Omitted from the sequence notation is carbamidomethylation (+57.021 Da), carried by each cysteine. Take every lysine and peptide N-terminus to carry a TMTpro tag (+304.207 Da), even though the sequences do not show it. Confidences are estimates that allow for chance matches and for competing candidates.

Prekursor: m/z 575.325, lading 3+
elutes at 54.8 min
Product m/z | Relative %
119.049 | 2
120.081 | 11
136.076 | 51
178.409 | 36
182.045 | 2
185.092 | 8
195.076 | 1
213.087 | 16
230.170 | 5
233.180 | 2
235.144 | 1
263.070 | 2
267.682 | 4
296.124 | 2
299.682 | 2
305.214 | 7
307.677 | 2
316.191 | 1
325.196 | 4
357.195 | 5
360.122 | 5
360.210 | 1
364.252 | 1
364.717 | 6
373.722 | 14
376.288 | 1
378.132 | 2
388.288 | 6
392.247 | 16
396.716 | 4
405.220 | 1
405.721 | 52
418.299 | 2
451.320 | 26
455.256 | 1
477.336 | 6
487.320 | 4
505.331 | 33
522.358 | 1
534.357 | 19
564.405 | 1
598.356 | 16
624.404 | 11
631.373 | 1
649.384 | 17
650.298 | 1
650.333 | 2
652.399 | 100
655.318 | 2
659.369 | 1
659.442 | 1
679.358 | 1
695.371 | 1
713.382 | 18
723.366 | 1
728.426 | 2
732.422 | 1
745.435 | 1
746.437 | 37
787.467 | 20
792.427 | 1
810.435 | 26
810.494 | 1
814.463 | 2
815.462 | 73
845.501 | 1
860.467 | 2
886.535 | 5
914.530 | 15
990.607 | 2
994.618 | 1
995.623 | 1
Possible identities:
- SIFYVPDM[+15.9949]K (confident, 99%)
Modified residues: oxidation on M8
Molecular formula: C68[13C]14H128N12[15N]4O21S
Monoisotopic mass: 1722.9512 Da
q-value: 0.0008
Source protein: Heat shock protein 75 kDa, mitochondrial (TRAP1, Q12931)
Taxon: Homo sapiens
Neutral mass: 1722.953 Da
Peak annotations:
652.399,b3
815.462,b4
405.721,y4(2+)
136.076,imm Y
746.437,y4-CH4SO
505.331,b2
810.435,y4
451.320,y1
787.467,a4
534.357,y2-CH4SO
713.382,y3
649.384,y3-CH4SO
213.087,PD internal
598.356,y2
392.247,b1
914.530,b5
373.722,y4-CH4SO(2+)
120.081,imm F
624.404,a3
185.092,PD-CO internal
305.214,whole tag
477.336,a2
360.122,PDM[+15.9949] internal
357.195,y3(2+)
886.535,a5
325.196,y3-CH4SO(2+)
396.716,y4-H2O(2+)
267.682,y2-CH4SO(2+)
487.320,b2-H2O
299.682,y2(2+)
263.070,DM[+15.9949] internal
364.252,a1
455.256,y5(2+)
695.371,y3-H2O
845.501,y5-CH4SO
792.427,y4-H2O

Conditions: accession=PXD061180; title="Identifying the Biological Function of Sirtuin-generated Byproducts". Sample from Homo sapiens. Sample conditions: strain: HCT116; material: cell lysate; extract: soluble fraction after 48-58 °C heat gradient; multiplexed treatments: water control, O-acetyl-ADP-ribose, ADP-ribose, nicotinamide, NAD, AMP (1 mM each). The sample was digested using trypsin. Mass spectrometer: Orbitrap Fusion Lumos. Fragmentation method: HCD.